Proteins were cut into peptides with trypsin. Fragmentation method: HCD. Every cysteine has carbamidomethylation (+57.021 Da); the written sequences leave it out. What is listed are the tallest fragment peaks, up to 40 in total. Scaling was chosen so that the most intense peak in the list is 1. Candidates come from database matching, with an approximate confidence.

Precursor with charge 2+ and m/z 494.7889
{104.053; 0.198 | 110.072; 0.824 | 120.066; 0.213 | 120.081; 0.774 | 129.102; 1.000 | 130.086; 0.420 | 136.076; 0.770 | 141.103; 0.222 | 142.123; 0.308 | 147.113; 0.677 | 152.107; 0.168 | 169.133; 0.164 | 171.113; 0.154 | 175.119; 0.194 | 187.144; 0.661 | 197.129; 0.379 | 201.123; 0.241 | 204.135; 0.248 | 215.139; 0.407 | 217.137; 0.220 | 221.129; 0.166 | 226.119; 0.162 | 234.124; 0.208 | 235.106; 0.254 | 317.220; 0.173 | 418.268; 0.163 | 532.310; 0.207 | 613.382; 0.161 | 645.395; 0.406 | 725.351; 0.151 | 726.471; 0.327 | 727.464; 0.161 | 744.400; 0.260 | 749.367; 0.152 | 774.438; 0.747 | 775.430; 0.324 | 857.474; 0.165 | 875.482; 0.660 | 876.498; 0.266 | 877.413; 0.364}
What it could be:
#1 LTELNTLGK (almost certain)
Chemical formula: C43H77N11O15
Precursor mass error: +3.2 ppm
Matched intensity: 49%
Peak identities: 129.102 y1-H2O | 130.086 y1-NH3 | 147.113 y1 | 171.113 int(LG) | 187.144 a2 | 197.129 b2-H2O | 201.123 y4-NH3 2+ | 204.135 y2 | 215.139 b2 | 317.220 y3 | 418.268 y4 | 532.310 y5 | 645.395 y6 | 774.438 y7 | 857.474 y8-H2O | 875.482 y8